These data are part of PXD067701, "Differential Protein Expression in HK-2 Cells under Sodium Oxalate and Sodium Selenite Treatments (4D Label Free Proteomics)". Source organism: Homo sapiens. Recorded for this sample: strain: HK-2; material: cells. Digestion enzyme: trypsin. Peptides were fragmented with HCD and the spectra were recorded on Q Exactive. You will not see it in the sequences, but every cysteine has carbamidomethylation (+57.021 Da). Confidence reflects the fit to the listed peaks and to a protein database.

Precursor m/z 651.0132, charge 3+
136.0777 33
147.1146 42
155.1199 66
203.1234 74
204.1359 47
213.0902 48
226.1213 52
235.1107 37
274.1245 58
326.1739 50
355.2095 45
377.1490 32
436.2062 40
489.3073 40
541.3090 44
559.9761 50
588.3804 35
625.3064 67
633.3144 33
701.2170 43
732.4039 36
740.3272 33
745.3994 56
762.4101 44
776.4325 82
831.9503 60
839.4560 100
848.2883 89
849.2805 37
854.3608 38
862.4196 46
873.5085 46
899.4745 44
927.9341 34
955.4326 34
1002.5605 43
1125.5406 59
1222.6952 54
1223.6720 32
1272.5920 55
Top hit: ICPQETPLLHSLTQEGK 0.90
Mods: only the fixed ones | Formula: C84H139N23O28S | Calculated monoisotopic mass: 1949.9881 Da | Error: +15.2 ppm | Explained intensity: 22% | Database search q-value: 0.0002 | Protein match: Protein Shroom2 (SHROOM2, Q13796) | Position in protein: 579-595 | Protein's organism: Homo sapiens | Measured neutral mass: 1950.018 Da
Identified fragments:
mz,ion
147.1146,y1
204.1359,y2
762.4101,y7
899.4745,y8
1222.6952,y11
839.4560,y15 2+
559.9761,y15 3+
274.1245,b2